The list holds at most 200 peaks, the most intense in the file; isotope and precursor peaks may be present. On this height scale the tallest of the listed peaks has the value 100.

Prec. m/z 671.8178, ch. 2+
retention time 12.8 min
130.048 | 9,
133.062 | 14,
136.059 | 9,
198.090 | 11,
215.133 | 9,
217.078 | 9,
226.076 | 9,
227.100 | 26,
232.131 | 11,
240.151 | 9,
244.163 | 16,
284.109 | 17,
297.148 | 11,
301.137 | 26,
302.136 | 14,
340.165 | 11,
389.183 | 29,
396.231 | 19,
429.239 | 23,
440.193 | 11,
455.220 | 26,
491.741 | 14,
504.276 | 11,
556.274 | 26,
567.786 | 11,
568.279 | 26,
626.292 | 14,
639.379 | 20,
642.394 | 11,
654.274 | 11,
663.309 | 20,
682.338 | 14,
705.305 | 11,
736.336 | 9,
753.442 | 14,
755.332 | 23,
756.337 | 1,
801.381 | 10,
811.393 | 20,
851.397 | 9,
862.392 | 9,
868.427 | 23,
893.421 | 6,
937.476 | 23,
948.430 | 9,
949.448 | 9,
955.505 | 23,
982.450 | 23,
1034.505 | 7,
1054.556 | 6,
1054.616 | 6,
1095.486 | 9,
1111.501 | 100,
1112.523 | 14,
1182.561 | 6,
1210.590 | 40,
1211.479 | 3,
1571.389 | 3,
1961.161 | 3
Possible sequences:
1. YHPEVELNEVN, probability 99%
Mods: none
Theoretical neutral mass: 1341.6201 Da
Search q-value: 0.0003
Observed mass: 1341.621 Da
Residues the ladder does not order: Y1-H2, P3-V5
Fragment ions: 133.062 (y1), 232.131 (y2), 301.137 (b2), 455.220 (internal PEVE), 491.741 (b8²⁺), 626.292 (b5), 663.309 (p-NH3²⁺), 755.332 (b6), 756.337 (b6+i), 868.427 (b7), 982.450 (b8), 1111.501 (b9), 1210.590 (b10)

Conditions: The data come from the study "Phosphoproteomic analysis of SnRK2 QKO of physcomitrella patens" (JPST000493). Sample conditions: organism: Physcomitrella patens. Digested with trypsin. MS instrument: TripleTOF 5600.